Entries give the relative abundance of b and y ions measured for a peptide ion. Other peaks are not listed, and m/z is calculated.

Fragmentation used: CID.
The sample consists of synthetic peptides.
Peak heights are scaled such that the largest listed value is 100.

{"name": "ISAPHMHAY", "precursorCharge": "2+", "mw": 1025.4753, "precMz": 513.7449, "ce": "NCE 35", "ions": [
  {"mz": 182.081, "ab": 11, "ann": "y(1)+"},
  {"mz": 201.123, "ab": 6, "ann": "b(2)+"},
  {"mz": 253.118, "ab": 9, "ann": "y(2)+"},
  {"mz": 261.112, "ab": 1, "ann": "y(4)++"},
  {"mz": 272.160, "ab": 2, "ann": "b(3)+"},
  {"mz": 319.160, "ab": 1, "ann": "b(6)++"},
  {"mz": 329.642, "ab": 18, "ann": "y(5)++"},
  {"mz": 369.213, "ab": 2, "ann": "b(4)+"},
  {"mz": 378.168, "ab": 29, "ann": "y(6)++"},
  {"mz": 387.689, "ab": 7, "ann": "b(7)++"},
  {"mz": 413.687, "ab": 40, "ann": "y(7)++"},
  {"mz": 423.208, "ab": 100, "ann": "b(8)++"},
  {"mz": 457.203, "ab": 36, "ann": "y(8)++"},
  {"mz": 506.272, "ab": 2, "ann": "b(5)+"},
  {"mz": 521.218, "ab": 6, "ann": "y(4)+"},
  {"mz": 637.313, "ab": 2, "ann": "b(6)+"},
  {"mz": 658.277, "ab": 6, "ann": "y(5)+"},
  {"mz": 755.329, "ab": 46, "ann": "y(6)+"},
  {"mz": 774.372, "ab": 11, "ann": "b(7)+"},
  {"mz": 826.366, "ab": 19, "ann": "y(7)+"},
  {"mz": 845.409, "ab": 13, "ann": "b(8)+"},
  {"mz": 913.398, "ab": 10, "ann": "y(8)+"}
]}

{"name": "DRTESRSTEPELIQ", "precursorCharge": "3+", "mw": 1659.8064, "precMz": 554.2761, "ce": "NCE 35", "ions": [
  {"mz": 251.616, "ab": 1, "ann": "b(4)++"},
  {"mz": 260.160, "ab": 2, "ann": "y(2)+"},
  {"mz": 295.132, "ab": 1, "ann": "b(5)++"},
  {"mz": 373.183, "ab": 1, "ann": "b(3)+"},
  {"mz": 373.245, "ab": 1, "ann": "y(3)+"},
  {"mz": 416.699, "ab": 1, "ann": "b(7)++"},
  {"mz": 467.223, "ab": 1, "ann": "b(8)++"},
  {"mz": 502.226, "ab": 1, "ann": "b(4)+"},
  {"mz": 502.287, "ab": 1, "ann": "y(4)+"},
  {"mz": 531.744, "ab": 3, "ann": "b(9)++"},
  {"mz": 536.785, "ab": 1, "ann": "y(9)++"},
  {"mz": 580.301, "ab": 1, "ann": "y(10)++"},
  {"mz": 599.340, "ab": 1, "ann": "y(5)+"},
  {"mz": 644.792, "ab": 3, "ann": "b(11)++"},
  {"mz": 644.823, "ab": 3, "ann": "y(11)++"},
  {"mz": 701.334, "ab": 11, "ann": "b(12)++"},
  {"mz": 728.383, "ab": 1, "ann": "y(6)+"},
  {"mz": 745.359, "ab": 1, "ann": "b(6)+"},
  {"mz": 757.876, "ab": 100, "ann": "b(13)++"},
  {"mz": 829.430, "ab": 1, "ann": "y(7)+"},
  {"mz": 832.391, "ab": 1, "ann": "b(7)+"},
  {"mz": 916.462, "ab": 1, "ann": "y(8)+"},
  {"mz": 1062.481, "ab": 1, "ann": "b(9)+"}
]}

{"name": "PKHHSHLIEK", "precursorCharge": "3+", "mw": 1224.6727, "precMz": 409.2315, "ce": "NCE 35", "ions": [
  {"mz": 147.113, "ab": 11, "ann": "y(1)+"},
  {"mz": 195.123, "ab": 1, "ann": "y(3)++"},
  {"mz": 226.155, "ab": 26, "ann": "b(2)+"},
  {"mz": 250.640, "ab": 6, "ann": "b(4)++"},
  {"mz": 276.155, "ab": 7, "ann": "y(2)+"},
  {"mz": 294.156, "ab": 10, "ann": "b(5)++"},
  {"mz": 320.195, "ab": 15, "ann": "y(5)++"},
  {"mz": 362.686, "ab": 31, "ann": "b(6)++"},
  {"mz": 363.214, "ab": 31, "ann": "b(3)+"},
  {"mz": 363.711, "ab": 16, "ann": "y(6)++"},
  {"mz": 389.239, "ab": 22, "ann": "y(3)+"},
  {"mz": 419.228, "ab": 8, "ann": "b(7)++"},
  {"mz": 432.240, "ab": 47, "ann": "y(7)++"},
  {"mz": 475.770, "ab": 17, "ann": "b(8)++"},
  {"mz": 500.770, "ab": 100, "ann": "y(8)++"},
  {"mz": 502.324, "ab": 12, "ann": "y(4)+"},
  {"mz": 540.291, "ab": 80, "ann": "b(9)++"},
  {"mz": 564.817, "ab": 28, "ann": "y(9)++"},
  {"mz": 587.305, "ab": 3, "ann": "b(5)+"},
  {"mz": 639.382, "ab": 8, "ann": "y(5)+"},
  {"mz": 724.364, "ab": 1, "ann": "b(6)+"},
  {"mz": 726.414, "ab": 9, "ann": "y(6)+"},
  {"mz": 837.448, "ab": 1, "ann": "b(7)+"},
  {"mz": 863.473, "ab": 3, "ann": "y(7)+"}
]}

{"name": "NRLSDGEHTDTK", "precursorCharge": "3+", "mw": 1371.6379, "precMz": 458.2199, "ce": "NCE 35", "ions": [
  {"mz": 136.079, "ab": 1, "ann": "b(2)++"},
  {"mz": 147.113, "ab": 1, "ann": "y(1)+"},
  {"mz": 182.097, "ab": 1, "ann": "y(3)++"},
  {"mz": 236.137, "ab": 1, "ann": "b(4)++"},
  {"mz": 248.160, "ab": 22, "ann": "y(2)+"},
  {"mz": 271.151, "ab": 1, "ann": "b(2)+"},
  {"mz": 301.151, "ab": 1, "ann": "y(5)++"},
  {"mz": 322.162, "ab": 1, "ann": "b(6)++"},
  {"mz": 363.187, "ab": 1, "ann": "y(3)+"},
  {"mz": 384.235, "ab": 1, "ann": "b(3)+"},
  {"mz": 386.683, "ab": 2, "ann": "b(7)++"},
  {"mz": 394.183, "ab": 10, "ann": "y(7)++"},
  {"mz": 464.235, "ab": 1, "ann": "y(4)+"},
  {"mz": 471.267, "ab": 1, "ann": "b(4)+"},
  {"mz": 495.212, "ab": 1, "ann": "y(9)++"},
  {"mz": 505.736, "ab": 1, "ann": "b(9)++"},
  {"mz": 563.250, "ab": 100, "ann": "b(10)++"},
  {"mz": 586.294, "ab": 9, "ann": "b(5)+"},
  {"mz": 601.294, "ab": 2, "ann": "y(5)+"},
  {"mz": 643.316, "ab": 1, "ann": "b(6)+"},
  {"mz": 730.337, "ab": 1, "ann": "y(6)+"},
  {"mz": 772.358, "ab": 2, "ann": "b(7)+"},
  {"mz": 787.358, "ab": 1, "ann": "y(7)+"}
]}